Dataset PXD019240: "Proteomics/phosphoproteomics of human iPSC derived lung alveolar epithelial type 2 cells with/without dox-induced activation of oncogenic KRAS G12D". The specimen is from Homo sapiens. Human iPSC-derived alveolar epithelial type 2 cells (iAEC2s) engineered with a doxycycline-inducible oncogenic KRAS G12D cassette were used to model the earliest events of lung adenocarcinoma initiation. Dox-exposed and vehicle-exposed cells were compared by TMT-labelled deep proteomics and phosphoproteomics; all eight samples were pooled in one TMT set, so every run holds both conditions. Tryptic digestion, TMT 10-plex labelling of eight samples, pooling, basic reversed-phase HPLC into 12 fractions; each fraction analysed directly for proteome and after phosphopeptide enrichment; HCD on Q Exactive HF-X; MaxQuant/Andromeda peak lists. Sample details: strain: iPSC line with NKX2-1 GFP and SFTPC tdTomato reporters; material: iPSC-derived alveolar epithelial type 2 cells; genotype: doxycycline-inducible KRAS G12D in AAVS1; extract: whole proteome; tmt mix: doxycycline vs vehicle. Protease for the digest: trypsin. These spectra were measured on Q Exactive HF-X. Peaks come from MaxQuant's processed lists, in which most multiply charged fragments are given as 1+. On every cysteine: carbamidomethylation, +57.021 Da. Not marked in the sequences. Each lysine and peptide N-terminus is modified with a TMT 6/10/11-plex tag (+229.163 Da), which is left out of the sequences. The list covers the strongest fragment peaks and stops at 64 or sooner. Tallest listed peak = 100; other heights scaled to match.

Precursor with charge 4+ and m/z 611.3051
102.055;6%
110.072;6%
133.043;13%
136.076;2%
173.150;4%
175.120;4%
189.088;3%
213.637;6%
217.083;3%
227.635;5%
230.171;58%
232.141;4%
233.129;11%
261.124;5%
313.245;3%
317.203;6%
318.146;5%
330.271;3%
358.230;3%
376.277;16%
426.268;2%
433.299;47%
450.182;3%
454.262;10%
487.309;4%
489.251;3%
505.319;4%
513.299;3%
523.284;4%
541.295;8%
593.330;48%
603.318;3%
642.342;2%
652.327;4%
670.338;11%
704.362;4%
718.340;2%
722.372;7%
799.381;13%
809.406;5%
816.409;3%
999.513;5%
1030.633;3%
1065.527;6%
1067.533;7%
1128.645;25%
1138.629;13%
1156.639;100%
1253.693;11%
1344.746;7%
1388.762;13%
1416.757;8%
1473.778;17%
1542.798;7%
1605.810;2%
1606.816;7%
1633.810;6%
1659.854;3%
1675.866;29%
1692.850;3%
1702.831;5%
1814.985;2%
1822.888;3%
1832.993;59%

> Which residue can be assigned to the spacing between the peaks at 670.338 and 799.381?
gap=129.043; residue=glutamate (E); residue mass=129.043

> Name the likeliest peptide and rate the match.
{"SHSEEKPYGCSECGK": "high, 99%"}

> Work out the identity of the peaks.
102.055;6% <imm E>
110.072;6% <imm H>
133.043;13% <imm C(cam)>
136.076;2% <imm Y>
173.150;4% <unknown>
175.120;4% <unknown>
189.088;3% <internal SE-28>
213.637;6% <unknown>
217.083;3% <internal SE>
227.635;5% <b2^2>
230.171;58% <cleaved tag>
232.141;4% <unknown>
233.129;11% <internal PY-28>
261.124;5% <internal PY>
313.245;3% <unknown>
317.203;6% <b1>
318.146;5% <internal PYG>
330.271;3% <unknown>
358.230;3% <unknown>
376.277;16% <y1>
426.268;2% <a2>
433.299;47% <y2>
450.182;3% <unknown>
454.262;10% <b2>
487.309;4% <internal EK>
489.251;3% <unknown>
505.319;4% <unknown>
513.299;3% <a3>
523.284;4% <b3-18>
541.295;8% <b3>
593.330;48% <y3>
603.318;3% <unknown>
642.342;2% <a4>
652.327;4% <b4-18>
670.338;11% <b4>
704.362;4% <y4-18>
718.340;2% <unknown>
722.372;7% <y4>
799.381;13% <b5>
809.406;5% <y5>
816.409;3% <unknown>
999.513;5% <unknown>
1030.633;3% <unknown>
1065.527;6% <unknown>
1067.533;7% <unknown>
1128.645;25% <a6>
1138.629;13% <b6-18>
1156.639;100% <b6>
1253.693;11% <b7>
1344.746;7% <unknown>
1388.762;13% <a8>
1416.757;8% <b8>
1473.778;17% <b9>
1542.798;7% <unknown>
1605.810;2% <a10>
1606.816;7% <unknown>
1633.810;6% <b10>
1659.854;3% <unknown>
1675.866;29% <unknown>
1692.850;3% <unknown>
1702.831;5% <b11-18>
1814.985;2% <unknown>
1822.888;3% <unknown>
1832.993;59% <unknown>

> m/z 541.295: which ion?
It is b3 at m/z 541.295: the first 3 residues (SHS), charge 1+.